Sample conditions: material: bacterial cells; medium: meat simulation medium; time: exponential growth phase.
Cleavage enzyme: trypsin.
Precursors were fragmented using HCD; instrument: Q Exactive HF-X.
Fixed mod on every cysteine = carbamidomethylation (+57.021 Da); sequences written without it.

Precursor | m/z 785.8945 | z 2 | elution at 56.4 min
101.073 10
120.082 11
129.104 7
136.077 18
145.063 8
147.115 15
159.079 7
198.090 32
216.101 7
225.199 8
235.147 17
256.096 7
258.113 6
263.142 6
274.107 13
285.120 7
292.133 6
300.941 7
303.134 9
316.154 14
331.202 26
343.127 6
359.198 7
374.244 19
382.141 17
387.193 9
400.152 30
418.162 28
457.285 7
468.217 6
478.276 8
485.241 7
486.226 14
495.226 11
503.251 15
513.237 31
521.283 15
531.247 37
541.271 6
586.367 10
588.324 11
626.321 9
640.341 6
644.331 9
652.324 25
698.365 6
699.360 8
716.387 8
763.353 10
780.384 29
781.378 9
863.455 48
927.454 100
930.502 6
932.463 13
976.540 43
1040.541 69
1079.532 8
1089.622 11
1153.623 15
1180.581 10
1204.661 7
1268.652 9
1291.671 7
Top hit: GSASDIIFQMM[Oxidation]GGLK, probability 98%
Chemical formula: C67H111N17O22S2 | Theoretical neutral mass: 1569.7531 Da | Intensity explained: 74% | Bonds covered: 11 of 14 | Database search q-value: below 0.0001 | Residues whose order the peaks leave open: G1-S2, G12-L14
Peak assignments:
101.073 10 immonium Q
120.082 11 immonium F
129.104 7 y1-H2O
136.077 18 unknown
145.063 8 b2
147.115 15 y1
159.079 7 internal SA
198.090 32 b3-H2O
216.101 7 b3
225.199 8 unknown
235.147 17 unknown
256.096 7 internal ASD-H2O
258.113 6 unknown
263.142 6 unknown
274.107 13 internal ASD
285.120 7 b4-H2O
292.133 6 unknown
300.941 7 unknown
303.134 9 b4
316.154 14 internal SDI
331.202 26 unknown
343.127 6 unknown
359.198 7 unknown
374.244 19 y4
382.141 17 unknown
387.193 9 internal ASDI
400.152 30 b5-H2O
418.162 28 b5
457.285 7 y5-CH4SO
468.217 6 unknown
478.276 8 unknown
485.241 7 unknown
486.226 14 unknown
495.226 11 unknown
503.251 15 a6
513.237 31 b6-H2O
521.283 15 y5
531.247 37 b6
541.271 6 unknown
586.367 10 unknown
588.324 11 y6-CH4SO
626.321 9 b7-H2O
640.341 6 unknown
644.331 9 b7
652.324 25 y6
698.365 6 unknown
699.360 8 unknown
716.387 8 y7-CH4SO
763.353 10 y7-NH3
780.384 29 y7
781.378 9 unknown
863.455 48 y8-CH4SO
927.454 100 y8
930.502 6 unknown
932.463 13 unknown
976.540 43 y9-CH4SO
1040.541 69 y9
1079.532 8 unknown
1089.622 11 y10-CH4SO
1153.623 15 y10
1180.581 10 unknown
1204.661 7 y11-CH4SO
1268.652 9 y11
1291.671 7 unknown